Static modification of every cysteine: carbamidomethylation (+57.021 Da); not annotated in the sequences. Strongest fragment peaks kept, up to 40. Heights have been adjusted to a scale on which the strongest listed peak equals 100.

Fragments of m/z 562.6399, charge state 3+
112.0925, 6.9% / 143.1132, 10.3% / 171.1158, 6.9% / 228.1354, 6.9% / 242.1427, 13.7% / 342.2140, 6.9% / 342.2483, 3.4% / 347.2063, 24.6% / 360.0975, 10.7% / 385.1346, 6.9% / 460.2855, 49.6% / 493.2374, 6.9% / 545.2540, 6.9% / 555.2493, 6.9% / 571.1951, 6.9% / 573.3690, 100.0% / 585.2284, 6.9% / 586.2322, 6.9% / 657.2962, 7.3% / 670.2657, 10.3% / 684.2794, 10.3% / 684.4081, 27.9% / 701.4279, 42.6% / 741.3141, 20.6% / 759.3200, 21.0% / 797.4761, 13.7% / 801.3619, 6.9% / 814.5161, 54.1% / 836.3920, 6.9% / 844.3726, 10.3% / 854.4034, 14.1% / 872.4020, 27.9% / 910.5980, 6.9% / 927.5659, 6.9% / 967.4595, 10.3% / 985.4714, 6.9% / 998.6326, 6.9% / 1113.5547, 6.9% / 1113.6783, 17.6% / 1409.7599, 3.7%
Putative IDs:
  GLGTDEDAILQLLTAR (confidence 99%)
Chemical formula: C72H124N20O26
Monoisotopic mass: 1684.8996 Da
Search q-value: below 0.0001
Labelled peaks:
* 171.1158 = b2+
* 228.1354 = b3+
* 342.2140 = y6-H2O++
* 347.2063 = y3+
* 460.2855 = y4+
* 555.2493 = b6-H2O+
* 573.3690 = y5+
* 670.2657 = b7-H2O+
* 684.4081 = y6-NH3+
* 701.4279 = y6+
* 741.3141 = b8-H2O+
* 759.3200 = b8+
* 797.4761 = y7-NH3+
* 814.5161 = y7+
* 854.4034 = b9-H2O+
* 872.4020 = b9+
* 967.4595 = b10-H2O+
* 985.4714 = b10+
* 998.6326 = y9+
* 1113.5547 = b11+
* 1113.6783 = y10+

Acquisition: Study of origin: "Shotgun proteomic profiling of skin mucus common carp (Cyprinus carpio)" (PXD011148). The sample originates from Cyprinus carpio. Experimental condition: material: skin mucus; treatment: Ichthyophthirius multifiliis exposure by cohabitation; time: 1 day post-exposure; group: exposed 1 day. Enzymatic digestion was performed using trypsin. The instrument was TripleTOF 5600.